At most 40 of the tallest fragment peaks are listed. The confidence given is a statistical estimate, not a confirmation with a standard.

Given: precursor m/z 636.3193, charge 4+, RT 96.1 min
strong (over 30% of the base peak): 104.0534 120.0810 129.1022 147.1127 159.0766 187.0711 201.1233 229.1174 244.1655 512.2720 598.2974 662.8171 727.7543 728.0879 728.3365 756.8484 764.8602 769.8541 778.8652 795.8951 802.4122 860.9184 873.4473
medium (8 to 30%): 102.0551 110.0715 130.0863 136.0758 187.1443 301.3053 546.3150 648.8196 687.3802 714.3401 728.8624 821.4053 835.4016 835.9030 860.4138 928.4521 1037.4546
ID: FSTRRFLDGDEMTLADCNLLPK
Probability: 90%
Modified residues: none; Formula: C110H176N30O35S2; Precursor mass error: +4.9 ppm; Share of listed intensity explained: 68%; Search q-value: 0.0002; Organism: Mus musculus; Measured neutral mass: 2541.248 Da
Assigned peaks: 102.0551 E immonium; 104.0534 M immonium; 120.0810 F immonium; 129.1022 y1-H2O; 130.0863 y1-NH3; 147.1127 y1; 159.0766 internal-AD-CO; 187.0711 internal-AD; 201.1233 internal-LD-CO; 229.1174 internal-LD; 244.1655 y2; 512.2720 b8²⁺; 598.2974 b10²⁺; 662.8171 b11²⁺; 687.3802 y6; 728.3365 b12²⁺; 769.8541 b13-H2O²⁺; 778.8652 b13²⁺; 802.4122 y7; 835.4016 b14²⁺; 835.9030 b14²⁺+i; 873.4473 y8

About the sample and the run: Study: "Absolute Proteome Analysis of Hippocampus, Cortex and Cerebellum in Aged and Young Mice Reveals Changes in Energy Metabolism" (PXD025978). Species of origin: Mus musculus. Conditions of this sample: strain: C57BL/10J; extract: SDS lysate, MED FASP LysC and trypsin digest. Enzyme: trypsin. MS2 spectra: HCD, acquired on Q Exactive HF.